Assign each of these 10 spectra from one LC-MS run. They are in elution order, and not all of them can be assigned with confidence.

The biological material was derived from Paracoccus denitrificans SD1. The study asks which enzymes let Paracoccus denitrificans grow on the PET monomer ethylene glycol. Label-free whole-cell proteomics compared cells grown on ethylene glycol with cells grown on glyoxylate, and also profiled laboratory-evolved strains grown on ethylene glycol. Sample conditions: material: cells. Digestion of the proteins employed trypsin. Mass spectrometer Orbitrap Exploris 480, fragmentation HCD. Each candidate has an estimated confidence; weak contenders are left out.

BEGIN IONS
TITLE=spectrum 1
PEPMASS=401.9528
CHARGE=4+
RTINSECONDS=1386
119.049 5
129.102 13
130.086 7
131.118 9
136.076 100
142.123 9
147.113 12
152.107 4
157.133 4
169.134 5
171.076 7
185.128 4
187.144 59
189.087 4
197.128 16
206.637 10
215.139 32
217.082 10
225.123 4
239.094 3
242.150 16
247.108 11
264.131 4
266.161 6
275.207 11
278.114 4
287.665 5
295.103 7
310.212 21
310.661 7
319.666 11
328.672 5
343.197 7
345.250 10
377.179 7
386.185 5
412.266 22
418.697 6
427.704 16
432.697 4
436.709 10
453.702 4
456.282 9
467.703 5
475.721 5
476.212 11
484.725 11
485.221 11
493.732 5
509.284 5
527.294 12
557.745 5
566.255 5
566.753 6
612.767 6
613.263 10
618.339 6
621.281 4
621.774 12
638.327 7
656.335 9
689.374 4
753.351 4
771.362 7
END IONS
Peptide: no confident match

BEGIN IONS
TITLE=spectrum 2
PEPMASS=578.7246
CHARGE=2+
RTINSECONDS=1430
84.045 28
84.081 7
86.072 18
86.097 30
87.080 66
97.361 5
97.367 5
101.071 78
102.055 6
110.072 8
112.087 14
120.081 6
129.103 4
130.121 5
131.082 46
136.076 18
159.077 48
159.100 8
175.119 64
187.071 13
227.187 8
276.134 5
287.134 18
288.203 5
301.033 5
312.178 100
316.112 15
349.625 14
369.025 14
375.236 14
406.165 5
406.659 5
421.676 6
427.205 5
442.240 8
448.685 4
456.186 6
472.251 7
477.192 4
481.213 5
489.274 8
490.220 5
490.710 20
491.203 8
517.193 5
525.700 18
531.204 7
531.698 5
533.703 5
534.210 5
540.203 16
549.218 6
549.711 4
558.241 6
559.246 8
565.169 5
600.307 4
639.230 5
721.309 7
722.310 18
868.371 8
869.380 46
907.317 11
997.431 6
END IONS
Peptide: no peptide assigned

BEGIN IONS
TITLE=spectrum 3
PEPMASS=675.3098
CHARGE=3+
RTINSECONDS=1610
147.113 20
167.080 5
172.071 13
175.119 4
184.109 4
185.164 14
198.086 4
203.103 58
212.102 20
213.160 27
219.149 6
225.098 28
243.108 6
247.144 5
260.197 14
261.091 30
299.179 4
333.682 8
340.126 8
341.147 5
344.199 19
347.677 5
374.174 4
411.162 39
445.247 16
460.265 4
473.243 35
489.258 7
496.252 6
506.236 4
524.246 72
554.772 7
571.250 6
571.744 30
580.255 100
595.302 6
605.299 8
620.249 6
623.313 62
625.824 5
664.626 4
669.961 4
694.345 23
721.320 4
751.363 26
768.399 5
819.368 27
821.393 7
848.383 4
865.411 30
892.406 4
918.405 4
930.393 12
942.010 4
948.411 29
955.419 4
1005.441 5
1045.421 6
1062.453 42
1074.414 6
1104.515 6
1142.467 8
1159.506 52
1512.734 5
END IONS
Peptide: unidentified

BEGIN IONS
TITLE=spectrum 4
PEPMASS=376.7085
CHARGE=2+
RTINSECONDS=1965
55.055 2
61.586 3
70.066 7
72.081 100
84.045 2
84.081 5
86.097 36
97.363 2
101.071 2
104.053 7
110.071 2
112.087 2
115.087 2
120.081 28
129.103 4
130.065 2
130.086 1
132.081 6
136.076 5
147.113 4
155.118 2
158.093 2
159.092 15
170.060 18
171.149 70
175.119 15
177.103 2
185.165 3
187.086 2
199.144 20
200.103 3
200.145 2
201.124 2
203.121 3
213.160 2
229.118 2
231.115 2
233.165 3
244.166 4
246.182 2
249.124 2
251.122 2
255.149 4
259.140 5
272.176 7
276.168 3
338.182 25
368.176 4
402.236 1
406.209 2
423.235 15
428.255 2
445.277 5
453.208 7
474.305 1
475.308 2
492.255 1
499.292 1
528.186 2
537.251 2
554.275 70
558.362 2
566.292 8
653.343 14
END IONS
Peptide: no peptide assigned

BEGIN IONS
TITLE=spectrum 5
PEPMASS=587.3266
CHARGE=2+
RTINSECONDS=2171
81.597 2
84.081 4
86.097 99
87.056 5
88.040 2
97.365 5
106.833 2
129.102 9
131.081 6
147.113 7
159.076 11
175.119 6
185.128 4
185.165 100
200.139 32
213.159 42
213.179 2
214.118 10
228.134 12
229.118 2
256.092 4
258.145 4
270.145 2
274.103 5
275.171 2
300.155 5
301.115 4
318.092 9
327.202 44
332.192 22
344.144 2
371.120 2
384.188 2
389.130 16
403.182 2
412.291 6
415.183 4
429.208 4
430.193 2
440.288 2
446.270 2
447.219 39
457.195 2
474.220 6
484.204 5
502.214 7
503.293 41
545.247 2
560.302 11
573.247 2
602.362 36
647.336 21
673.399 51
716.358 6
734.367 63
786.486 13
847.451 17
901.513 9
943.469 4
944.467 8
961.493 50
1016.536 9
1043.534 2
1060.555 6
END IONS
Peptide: no reliable match
Some peaks fit a peptide that may have been co-isolated: ASDDLAVGGTLR [z=2] - b2 159.08, y1 175.12, b3 274.10, b4 389.13, y4 446.27, b5 502.21, y5 503.29, y6 602.36, y7 673.40, y8 786.49, y9 901.51, y10 1016.54

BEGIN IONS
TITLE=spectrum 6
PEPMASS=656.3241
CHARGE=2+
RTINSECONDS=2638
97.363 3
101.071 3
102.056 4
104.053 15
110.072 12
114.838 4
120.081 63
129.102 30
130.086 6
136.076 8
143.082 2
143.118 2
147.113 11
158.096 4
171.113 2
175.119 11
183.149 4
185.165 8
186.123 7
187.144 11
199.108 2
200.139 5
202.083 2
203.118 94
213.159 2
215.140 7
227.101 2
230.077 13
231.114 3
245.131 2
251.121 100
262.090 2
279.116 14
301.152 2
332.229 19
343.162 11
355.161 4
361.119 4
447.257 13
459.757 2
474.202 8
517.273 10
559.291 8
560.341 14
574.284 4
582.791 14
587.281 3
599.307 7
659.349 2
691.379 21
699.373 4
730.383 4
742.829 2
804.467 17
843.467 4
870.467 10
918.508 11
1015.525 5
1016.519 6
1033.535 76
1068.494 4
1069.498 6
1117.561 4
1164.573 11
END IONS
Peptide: unidentified

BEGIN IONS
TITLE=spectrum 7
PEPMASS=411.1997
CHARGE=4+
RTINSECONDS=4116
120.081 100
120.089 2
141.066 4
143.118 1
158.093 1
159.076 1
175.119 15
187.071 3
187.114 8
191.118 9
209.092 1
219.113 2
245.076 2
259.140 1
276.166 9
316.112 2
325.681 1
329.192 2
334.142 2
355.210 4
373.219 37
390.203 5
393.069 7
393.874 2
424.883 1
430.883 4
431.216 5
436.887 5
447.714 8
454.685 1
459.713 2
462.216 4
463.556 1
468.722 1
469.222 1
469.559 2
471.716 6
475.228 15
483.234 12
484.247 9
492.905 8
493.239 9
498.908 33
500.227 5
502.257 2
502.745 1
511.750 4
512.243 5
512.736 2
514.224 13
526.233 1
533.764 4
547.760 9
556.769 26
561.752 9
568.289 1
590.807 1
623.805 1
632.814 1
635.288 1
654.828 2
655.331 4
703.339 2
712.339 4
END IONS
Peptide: unassigned

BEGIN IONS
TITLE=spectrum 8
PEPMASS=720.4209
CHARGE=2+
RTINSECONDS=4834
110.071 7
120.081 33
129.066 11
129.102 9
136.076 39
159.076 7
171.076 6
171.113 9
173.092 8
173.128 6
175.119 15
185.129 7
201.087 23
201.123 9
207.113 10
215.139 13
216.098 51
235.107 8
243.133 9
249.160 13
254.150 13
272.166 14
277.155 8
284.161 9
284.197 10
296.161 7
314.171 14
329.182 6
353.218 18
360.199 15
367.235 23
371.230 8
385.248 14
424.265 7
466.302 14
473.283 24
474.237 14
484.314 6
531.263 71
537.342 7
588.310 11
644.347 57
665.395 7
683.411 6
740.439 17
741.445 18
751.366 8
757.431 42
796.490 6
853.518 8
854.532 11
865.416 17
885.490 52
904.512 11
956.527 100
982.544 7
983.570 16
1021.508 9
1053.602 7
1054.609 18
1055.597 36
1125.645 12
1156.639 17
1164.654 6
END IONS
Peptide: unassigned

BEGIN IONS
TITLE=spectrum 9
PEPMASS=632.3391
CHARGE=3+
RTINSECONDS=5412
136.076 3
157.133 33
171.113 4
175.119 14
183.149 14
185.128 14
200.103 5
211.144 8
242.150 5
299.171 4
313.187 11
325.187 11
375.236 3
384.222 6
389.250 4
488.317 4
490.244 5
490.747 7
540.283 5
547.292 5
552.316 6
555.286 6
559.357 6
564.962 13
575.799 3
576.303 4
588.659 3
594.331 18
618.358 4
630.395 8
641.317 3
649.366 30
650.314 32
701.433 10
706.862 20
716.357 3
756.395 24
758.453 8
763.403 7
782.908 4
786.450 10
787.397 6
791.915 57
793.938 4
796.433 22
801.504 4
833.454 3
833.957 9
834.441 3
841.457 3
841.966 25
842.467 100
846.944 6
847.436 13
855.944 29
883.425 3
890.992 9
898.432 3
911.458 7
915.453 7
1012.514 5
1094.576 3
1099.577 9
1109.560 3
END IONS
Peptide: unidentified
Some peaks fit a peptide that may have been co-isolated: LPPLREEEQVAAAILSR [z=3] - y1 175.12, b2 211.14, y3 375.24, y4 488.32, y5 559.36, y6 630.40, y7 701.43

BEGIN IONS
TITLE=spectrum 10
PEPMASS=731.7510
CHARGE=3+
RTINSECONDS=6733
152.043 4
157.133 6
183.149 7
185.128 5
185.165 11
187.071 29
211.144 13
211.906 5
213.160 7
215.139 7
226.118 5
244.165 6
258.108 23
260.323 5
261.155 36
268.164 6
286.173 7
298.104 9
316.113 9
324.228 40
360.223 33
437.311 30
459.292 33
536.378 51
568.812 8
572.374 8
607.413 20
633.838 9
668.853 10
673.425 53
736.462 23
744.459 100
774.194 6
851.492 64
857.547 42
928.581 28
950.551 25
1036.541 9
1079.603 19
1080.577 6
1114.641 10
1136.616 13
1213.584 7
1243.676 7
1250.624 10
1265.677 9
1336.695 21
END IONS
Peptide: none found